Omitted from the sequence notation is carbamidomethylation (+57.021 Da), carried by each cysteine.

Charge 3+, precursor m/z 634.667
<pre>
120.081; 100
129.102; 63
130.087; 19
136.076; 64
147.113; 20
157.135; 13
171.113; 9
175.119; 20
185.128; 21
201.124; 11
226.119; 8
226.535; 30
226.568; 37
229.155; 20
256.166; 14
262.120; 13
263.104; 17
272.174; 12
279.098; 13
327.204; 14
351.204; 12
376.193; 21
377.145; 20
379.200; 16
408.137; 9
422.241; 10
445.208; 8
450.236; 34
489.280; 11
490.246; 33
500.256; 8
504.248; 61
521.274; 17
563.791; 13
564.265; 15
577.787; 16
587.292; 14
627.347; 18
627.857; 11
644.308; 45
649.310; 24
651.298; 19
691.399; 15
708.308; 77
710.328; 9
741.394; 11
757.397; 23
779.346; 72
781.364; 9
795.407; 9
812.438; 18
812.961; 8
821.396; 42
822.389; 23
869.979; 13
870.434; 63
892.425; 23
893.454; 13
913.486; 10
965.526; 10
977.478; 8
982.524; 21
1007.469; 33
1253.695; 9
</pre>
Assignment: LAAAVSNAGGLGVIGSGAM[Oxidation]NR [0.99]
Molecular formula: C78H136N26O27S
Calculated mass: 1900.9789 Da
Matched intensity: 28%
Bonds covered: 12 of 20
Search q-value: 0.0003
Protein match: Enoyl-(Acyl-carrier-protein) reductase II (Ferpe_0889, H9UBV8)
Organism: Fervidobacterium pennivorans
Observed mass: 1900.979 Da
Order not fixed by the main ion series: L1-A2, V5-N7, A8-G10, G17-N20
Fragment annotation:
| m/z | ion |
|---|---|
| 157.135 | a2 |
| 175.119 | y1 |
| 185.128 | b2 |
| 256.166 | b3 |
| 327.204 | b4 |
| 500.256 | y5-64 |
| 564.265 | y5 |
| 587.292 | y6-64 |
| 627.347 | b7 |
| 644.308 | y7-64 |
| 651.298 | y6 |
| 708.308 | y7 |
| 757.397 | y8-64 |
| 795.407 | b10-17 |
| 812.438 | b10 |
| 821.396 | y8 |
| 913.486 | y10-64 |
| 977.478 | y10 |
| 982.524 | b12 |

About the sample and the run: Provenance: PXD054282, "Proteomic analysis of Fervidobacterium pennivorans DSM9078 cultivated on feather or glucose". The origin of the sample is Fervidobacterium pennivorans DSM 9078. Sample details: strain: DSM 9078; genome: CP003260. Digested with trypsin. Data acquired on Orbitrap Exploris 480.